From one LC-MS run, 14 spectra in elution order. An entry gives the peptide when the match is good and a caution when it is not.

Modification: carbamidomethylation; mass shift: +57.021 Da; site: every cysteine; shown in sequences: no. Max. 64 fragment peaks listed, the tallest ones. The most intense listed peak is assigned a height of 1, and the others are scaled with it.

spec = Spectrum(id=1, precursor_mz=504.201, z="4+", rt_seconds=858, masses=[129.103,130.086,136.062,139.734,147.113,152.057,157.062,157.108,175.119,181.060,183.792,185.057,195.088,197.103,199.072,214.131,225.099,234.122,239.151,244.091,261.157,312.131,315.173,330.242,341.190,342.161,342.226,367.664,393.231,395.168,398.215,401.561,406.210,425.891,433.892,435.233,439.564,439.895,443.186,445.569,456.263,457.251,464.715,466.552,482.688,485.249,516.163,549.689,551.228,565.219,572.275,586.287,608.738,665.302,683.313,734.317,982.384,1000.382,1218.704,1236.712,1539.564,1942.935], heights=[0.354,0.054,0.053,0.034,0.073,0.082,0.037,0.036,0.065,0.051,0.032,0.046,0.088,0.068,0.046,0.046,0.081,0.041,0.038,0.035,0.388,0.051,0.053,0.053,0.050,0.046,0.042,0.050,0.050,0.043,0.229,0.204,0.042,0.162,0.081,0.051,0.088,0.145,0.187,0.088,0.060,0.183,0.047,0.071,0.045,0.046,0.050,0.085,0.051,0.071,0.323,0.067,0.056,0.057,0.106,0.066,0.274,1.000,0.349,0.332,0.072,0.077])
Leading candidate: GRKDEDS[Phospho]DDESQSSHGGK
Probability: 99%
Ions assigned:
1000.382: b9-98
261.157: y3
129.103: y1-18
572.275: y6
398.215: y4
443.186: b8-98^2
457.251: b4
683.313: b6-18
195.088: HG internal
549.689: b9^2
225.099: SH internal
147.113: y1
565.219: b10-98^2
197.103: b2-17
586.287: b5
608.738: b11-98^2
130.086: y1-17
312.131: SSH internal
342.161: b6-18^2
214.131: b2
485.249: y5
342.226: b3
234.122: y5-18^2

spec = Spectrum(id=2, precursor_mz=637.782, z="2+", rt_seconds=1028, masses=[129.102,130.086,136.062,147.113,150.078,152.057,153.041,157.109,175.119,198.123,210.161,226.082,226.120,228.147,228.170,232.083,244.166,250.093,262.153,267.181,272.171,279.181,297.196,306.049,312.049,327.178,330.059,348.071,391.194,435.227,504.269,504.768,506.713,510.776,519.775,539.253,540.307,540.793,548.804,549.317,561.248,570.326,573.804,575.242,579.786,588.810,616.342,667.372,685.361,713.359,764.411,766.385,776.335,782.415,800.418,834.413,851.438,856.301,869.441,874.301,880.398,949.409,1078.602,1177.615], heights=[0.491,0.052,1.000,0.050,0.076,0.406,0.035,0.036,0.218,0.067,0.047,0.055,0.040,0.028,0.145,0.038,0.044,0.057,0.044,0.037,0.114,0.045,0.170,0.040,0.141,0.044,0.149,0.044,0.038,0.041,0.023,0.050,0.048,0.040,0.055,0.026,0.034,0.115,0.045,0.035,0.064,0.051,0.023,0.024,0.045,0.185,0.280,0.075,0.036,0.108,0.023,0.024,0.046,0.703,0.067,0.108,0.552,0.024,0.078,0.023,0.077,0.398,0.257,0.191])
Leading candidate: VKS[Phospho]PS[Phospho]PKSER
Probability: 99%
Ions assigned:
782.415: y7-98
949.409: y8-98
616.342: y5
175.119: y1
297.196: b3-98
228.170: b2
880.398: y7
561.248: b5-98
210.161: b2-18
391.194: y3
685.361: y6-98
157.109: y1-18

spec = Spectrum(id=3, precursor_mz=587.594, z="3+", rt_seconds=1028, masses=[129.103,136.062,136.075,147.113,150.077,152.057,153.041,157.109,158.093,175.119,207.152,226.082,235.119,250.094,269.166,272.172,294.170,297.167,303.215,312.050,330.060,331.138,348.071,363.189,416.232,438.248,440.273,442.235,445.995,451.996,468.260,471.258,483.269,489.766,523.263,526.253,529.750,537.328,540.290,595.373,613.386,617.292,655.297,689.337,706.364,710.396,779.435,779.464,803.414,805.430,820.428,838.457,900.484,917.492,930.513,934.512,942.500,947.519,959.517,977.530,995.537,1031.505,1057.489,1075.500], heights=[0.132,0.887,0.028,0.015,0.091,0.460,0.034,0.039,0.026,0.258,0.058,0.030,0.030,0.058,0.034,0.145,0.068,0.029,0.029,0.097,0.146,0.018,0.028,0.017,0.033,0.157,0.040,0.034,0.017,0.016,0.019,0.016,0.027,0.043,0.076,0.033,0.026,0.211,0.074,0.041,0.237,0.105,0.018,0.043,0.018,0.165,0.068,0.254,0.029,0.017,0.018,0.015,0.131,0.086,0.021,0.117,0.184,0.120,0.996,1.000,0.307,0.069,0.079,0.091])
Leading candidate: RHS[Phospho]YENDGGQPHKR
Probability: 90%
Ions assigned:
175.119: y1
537.328: y4
294.170: b2
779.435: y7
440.273: y3
157.109: y1-18
269.166: y4^2
526.253: b4-98
303.215: y2
136.075: immonium Y
158.093: y1-17
655.297: b5-98
363.189: b3-98

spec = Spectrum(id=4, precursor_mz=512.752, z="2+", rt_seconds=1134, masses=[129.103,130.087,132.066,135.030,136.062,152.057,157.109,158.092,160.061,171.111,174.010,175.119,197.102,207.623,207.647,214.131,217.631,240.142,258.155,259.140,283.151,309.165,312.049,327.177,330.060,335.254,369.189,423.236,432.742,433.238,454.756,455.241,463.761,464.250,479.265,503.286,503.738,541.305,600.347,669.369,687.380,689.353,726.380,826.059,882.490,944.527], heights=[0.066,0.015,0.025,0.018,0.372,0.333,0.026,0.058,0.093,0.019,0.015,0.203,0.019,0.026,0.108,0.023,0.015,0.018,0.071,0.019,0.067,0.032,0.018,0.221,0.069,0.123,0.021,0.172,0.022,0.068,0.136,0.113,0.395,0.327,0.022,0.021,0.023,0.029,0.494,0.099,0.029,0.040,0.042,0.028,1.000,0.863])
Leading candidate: RTS[Phospho]PVQTR
Probability: 90%
Could also be: RT[Phospho]SPVQTR, probability 5%
Ions assigned for the leading candidate:
600.347: y5
463.761: parent-98^2
327.177: b3-98
175.119: y1
669.369: y6-98
258.155: b2
158.092: y1-17
157.109: y1-18
503.738: parent-18^2
503.286: y4
259.140: y2-17
240.142: b2-18

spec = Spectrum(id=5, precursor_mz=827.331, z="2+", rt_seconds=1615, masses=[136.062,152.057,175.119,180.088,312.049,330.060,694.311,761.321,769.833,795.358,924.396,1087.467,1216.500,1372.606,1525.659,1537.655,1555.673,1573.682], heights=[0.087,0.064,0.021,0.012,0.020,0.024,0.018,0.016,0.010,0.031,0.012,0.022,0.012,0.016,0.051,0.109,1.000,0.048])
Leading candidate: GGS[Phospho]REYETGGGSSSSR
Probability: 90%
Ions assigned:
795.358: y9
1087.467: y11
175.119: y1
694.311: y8
1372.606: y13
761.321: b7-98
924.396: y10
1216.500: y12

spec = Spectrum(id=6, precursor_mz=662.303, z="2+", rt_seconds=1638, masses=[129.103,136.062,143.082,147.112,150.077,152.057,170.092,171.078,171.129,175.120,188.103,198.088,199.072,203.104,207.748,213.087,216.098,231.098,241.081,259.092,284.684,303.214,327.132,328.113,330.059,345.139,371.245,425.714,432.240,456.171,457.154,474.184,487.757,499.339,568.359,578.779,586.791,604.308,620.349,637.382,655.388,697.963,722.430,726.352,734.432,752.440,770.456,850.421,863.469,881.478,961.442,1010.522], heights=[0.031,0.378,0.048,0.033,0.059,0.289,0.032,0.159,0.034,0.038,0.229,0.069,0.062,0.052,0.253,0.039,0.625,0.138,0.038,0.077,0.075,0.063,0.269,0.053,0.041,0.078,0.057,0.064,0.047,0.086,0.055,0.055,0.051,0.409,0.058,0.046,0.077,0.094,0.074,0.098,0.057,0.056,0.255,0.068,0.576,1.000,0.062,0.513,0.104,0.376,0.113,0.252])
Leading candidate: NTEEPSS[Phospho]PVRK
Probability: 99%
Ions assigned:
752.440: y7-98
216.098: b2
850.421: y7
499.339: y4
881.478: y8-98
327.132: b3-18
1010.522: y9-98
188.103: a2
231.098: TE internal
961.442: y8-18
456.171: b4-18
345.139: b3
259.092: EE internal
284.684: y5-98^2
198.088: b2-18
425.714: y7^2
303.214: y2
199.072: b2-17
568.359: y5-98
655.388: y6-98
474.184: b4
457.154: b4-17
328.113: b3-17
203.104: TE-28 internal
213.087: TE-18 internal
241.081: EE-18 internal
147.112: y1
129.103: y1-18

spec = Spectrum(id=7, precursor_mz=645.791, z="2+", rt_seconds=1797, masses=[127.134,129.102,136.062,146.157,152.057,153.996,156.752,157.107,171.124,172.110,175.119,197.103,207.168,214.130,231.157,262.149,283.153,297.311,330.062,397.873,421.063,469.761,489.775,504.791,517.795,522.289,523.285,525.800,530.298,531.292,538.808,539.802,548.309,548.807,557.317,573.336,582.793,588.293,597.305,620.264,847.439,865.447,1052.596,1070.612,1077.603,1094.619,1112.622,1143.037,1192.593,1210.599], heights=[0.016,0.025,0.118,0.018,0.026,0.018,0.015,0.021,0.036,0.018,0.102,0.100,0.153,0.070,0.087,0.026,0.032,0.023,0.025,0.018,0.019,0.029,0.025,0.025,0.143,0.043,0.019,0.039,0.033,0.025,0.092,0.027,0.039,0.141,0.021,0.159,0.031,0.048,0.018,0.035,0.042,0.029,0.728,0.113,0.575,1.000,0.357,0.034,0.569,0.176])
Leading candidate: GRS[Phospho]RT[Phospho]PLTSR
Probability: 90%
Ions assigned:
573.336: y5
175.119: y1
197.103: b2-17
214.130: b2
620.264: b5-98
283.153: b3-98
262.149: y2
157.107: y1-18

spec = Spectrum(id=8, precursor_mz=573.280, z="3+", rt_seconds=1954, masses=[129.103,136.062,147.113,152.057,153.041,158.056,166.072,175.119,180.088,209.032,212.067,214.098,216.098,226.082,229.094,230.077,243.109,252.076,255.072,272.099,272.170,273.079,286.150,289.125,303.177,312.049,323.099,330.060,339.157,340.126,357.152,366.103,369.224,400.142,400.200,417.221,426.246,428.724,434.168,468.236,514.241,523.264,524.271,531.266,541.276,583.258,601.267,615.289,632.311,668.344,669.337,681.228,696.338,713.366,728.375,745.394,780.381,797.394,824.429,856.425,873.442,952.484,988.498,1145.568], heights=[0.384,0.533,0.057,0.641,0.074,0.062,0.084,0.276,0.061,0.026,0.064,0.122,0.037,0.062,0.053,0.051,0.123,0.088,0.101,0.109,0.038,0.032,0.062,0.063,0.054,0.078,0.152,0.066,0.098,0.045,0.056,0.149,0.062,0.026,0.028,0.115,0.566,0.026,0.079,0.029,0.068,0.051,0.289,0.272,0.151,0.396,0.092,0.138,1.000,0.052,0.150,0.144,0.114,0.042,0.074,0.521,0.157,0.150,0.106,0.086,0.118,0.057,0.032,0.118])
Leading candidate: RGS[Phospho]QGDIKQQNGPPR
Probability: 99%
Ions assigned:
426.246: y4
583.258: b6-98
175.119: y1
669.337: y12^2
681.228: b6
696.338: b7-98
824.429: b8-98
369.224: y3
952.484: b9-98
668.344: y6
523.264: y5-17
272.170: y2
468.236: b5-98

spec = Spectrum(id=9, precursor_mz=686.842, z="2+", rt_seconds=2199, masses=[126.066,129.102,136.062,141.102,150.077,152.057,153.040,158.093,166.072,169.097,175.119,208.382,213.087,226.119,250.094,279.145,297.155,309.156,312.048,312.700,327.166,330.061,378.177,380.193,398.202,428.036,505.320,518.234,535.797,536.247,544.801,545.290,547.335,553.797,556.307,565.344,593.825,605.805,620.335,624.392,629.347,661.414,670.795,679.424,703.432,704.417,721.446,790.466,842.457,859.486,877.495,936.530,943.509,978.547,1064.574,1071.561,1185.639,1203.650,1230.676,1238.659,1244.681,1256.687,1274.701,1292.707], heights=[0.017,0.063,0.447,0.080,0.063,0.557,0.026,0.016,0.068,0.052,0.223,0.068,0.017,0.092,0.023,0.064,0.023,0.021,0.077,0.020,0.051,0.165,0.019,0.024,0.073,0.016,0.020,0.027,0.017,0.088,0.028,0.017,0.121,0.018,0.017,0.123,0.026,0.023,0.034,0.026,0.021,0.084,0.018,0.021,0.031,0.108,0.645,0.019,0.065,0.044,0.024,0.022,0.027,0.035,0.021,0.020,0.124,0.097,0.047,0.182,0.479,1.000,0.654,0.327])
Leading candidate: APQTSS[Phospho]PPPVRR
Probability: 95%
Ions assigned:
721.446: y6
175.119: y1
547.335: PPPVR internal
704.417: y6-17
1203.650: y11-98
141.102: a2
398.202: b4
279.145: b3-18
169.097: b2
327.166: PQT internal
978.547: y9-98
624.392: y5
877.495: y8-98
380.193: b4-18
297.155: b3
309.156: PQT-18 internal
790.466: y7-98
158.093: y1-17

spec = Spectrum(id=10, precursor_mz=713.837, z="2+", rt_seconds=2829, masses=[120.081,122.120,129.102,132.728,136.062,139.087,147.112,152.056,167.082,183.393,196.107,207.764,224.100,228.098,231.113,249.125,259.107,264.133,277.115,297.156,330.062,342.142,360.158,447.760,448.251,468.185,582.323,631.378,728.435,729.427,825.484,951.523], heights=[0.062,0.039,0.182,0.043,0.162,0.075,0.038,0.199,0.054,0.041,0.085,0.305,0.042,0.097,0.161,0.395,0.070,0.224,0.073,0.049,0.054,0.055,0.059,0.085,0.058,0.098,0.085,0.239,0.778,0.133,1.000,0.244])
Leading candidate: EFTGS[Phospho]PPPSATKK
Probability: 98%
Ions assigned:
825.484: y8
728.435: y7
249.125: a2
951.523: y10-98
631.378: y6
129.102: y1-18
582.323: PPSATK internal
447.760: y9-98^2
277.115: b2
259.107: b2-18
120.081: immonium F
360.158: b3-18
147.112: y1

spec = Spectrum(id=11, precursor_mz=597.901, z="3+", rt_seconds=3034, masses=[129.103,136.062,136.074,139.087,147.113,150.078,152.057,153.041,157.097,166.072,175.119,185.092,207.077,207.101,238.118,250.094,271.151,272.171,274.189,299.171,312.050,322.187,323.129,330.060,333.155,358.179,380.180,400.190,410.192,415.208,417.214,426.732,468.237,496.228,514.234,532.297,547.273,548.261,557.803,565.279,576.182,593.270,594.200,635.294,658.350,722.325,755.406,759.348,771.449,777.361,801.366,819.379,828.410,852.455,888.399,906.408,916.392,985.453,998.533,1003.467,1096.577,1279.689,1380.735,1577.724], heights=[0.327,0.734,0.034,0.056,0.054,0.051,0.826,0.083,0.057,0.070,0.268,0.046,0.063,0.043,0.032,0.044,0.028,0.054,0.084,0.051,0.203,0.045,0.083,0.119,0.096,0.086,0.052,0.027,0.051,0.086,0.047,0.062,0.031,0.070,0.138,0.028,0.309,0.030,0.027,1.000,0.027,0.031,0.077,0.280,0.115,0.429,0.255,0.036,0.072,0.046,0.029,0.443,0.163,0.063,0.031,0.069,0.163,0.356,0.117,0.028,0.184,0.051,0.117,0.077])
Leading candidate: RNSSS[Phospho]PPS[Phospho]PSSMNQR
Probability: 35%
Could also be: RNSS[Phospho]S[Phospho]PPSPSSMNQR, probability 35%; RNSS[Phospho]SPPS[Phospho]PSSMNQR, probability 20%
Ions assigned for the leading candidate:
819.379: y7
722.325: y6
985.453: y9-98
635.294: y5
175.119: y1
514.234: b5-98
358.179: b3
594.200: b5-18
410.192: y7^2
888.399: y8-98
548.261: y4
801.366: y7-18
271.151: b2
400.190: y3-17

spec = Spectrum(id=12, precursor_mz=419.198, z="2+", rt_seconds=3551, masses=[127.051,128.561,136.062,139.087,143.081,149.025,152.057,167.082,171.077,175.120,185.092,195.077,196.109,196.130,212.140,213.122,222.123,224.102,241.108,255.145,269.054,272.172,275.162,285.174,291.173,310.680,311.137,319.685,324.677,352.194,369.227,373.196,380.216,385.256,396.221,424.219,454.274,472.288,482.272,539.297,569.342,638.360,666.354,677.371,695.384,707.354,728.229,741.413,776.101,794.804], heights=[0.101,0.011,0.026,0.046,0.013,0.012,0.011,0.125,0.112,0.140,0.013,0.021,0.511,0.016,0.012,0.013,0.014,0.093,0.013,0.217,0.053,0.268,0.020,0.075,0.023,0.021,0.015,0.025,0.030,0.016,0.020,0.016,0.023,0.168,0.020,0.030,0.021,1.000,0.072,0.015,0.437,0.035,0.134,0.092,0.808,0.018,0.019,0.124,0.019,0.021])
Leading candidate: TS[Phospho]PSLPR
Probability: 98%
Ions assigned:
472.288: y4
569.342: y5
272.172: y2
255.145: y2-17
385.256: y3
175.120: y1
167.082: PS-18 internal
171.077: b2-98
285.174: y5^2
269.054: b2
638.360: y6-98
319.685: y6-98^2
454.274: y4-18
185.092: PS internal

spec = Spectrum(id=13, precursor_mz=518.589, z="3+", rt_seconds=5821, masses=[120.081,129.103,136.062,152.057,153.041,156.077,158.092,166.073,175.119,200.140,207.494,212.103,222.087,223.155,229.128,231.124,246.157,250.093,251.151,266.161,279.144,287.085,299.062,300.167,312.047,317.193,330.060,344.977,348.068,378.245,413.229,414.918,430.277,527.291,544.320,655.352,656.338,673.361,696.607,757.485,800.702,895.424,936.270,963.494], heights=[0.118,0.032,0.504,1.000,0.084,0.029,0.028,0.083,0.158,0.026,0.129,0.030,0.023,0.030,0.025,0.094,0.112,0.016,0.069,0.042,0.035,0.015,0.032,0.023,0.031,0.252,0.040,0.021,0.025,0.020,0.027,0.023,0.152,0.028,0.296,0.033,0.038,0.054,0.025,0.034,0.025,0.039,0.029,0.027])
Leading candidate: KHLFS[Phospho]STENLAAR
Probability: 60%
Could also be: KHLFSS[Phospho]TENLAAR, probability 35%; KHLFSST[Phospho]ENLAAR, probability 5%
Ions assigned for the leading candidate:
544.320: y5
317.193: y3
175.119: y1
430.277: y4
120.081: immonium F
246.157: y2
673.361: y6
266.161: b2
656.338: y6-17
655.352: y6-18
158.092: y1-17
527.291: y5-17
229.128: y2-17
300.167: y3-17

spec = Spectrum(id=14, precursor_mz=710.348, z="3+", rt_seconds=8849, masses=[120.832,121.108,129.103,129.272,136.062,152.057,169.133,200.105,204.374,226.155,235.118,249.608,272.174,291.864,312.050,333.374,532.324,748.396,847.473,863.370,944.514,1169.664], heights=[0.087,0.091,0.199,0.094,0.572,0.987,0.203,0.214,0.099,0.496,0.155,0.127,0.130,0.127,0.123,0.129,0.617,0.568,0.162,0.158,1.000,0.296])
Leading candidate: AQMS[Phospho]PHDIPKPVTDFLPR
Probability: 90%
Ions assigned:
944.514: y8
532.324: y4
748.396: y6
226.155: PK internal
1169.664: y10
200.105: b2
847.473: y7
235.118: PH internal
272.174: y2

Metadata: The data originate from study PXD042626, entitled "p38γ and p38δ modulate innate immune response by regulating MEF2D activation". The sample was taken from Mus musculus. Digest: trypsin. Data acquired on Q Exactive HF.